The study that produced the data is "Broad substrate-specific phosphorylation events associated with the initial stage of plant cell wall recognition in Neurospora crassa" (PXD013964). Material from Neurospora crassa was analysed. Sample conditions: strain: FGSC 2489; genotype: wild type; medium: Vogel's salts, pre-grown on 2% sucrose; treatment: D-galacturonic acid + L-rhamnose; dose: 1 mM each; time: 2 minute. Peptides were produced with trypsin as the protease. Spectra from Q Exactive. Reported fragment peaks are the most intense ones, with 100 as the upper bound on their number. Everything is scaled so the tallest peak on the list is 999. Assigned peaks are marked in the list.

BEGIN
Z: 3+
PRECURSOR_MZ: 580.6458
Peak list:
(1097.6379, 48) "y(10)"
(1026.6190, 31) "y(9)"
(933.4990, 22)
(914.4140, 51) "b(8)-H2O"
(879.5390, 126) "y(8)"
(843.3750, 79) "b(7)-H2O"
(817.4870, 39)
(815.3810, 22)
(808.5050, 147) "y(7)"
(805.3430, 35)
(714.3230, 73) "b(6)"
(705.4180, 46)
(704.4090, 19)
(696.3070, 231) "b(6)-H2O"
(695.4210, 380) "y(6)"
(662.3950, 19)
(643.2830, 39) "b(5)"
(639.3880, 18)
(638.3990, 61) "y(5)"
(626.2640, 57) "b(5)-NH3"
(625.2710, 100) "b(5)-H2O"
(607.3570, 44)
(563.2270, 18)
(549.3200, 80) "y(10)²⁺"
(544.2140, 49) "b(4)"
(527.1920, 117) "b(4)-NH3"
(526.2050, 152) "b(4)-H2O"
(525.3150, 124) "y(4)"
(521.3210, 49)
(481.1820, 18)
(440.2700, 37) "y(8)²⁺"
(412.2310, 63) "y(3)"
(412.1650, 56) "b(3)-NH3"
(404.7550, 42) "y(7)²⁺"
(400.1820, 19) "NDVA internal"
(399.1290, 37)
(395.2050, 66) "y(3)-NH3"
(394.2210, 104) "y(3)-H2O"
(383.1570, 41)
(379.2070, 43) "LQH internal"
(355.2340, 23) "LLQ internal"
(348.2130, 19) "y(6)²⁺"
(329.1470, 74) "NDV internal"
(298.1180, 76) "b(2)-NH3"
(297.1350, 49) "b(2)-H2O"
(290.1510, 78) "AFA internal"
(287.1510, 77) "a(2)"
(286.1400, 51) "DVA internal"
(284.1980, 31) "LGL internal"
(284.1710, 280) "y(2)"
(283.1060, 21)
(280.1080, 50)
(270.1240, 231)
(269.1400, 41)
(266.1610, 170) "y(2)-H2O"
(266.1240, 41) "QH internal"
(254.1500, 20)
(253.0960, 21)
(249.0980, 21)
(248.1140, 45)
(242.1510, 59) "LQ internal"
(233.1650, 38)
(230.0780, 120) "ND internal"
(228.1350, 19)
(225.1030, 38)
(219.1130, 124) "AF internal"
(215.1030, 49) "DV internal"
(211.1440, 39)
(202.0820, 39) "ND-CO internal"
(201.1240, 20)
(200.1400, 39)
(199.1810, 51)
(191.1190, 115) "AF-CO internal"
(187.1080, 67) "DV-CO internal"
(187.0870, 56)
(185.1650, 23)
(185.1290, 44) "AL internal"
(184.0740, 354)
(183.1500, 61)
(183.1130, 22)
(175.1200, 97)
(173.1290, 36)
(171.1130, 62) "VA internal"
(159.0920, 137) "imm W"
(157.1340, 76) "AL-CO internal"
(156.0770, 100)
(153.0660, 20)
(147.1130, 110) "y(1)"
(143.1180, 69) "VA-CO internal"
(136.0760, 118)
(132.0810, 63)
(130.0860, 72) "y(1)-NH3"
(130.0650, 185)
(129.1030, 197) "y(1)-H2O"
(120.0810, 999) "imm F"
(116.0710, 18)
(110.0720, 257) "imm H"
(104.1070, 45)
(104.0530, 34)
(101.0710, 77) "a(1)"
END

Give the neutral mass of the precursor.
From (m/z − 1.00728) × 3 we get 1738.916 Da.

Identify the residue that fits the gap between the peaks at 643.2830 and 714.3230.
The spacing of 71.0400 matches alanine (A), whose residue mass is 71.0371.

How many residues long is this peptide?
The peptide is 15 residues long.

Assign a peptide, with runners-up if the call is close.
QWNDVAFALGLLQHK, very strong

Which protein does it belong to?
Condensin complex subunit 1 (NCU09297, Q7S1I4), residues 1199 to 1213.

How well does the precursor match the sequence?
The theoretical value, m/z 580.6458, yields a relative error of 0.0 ppm.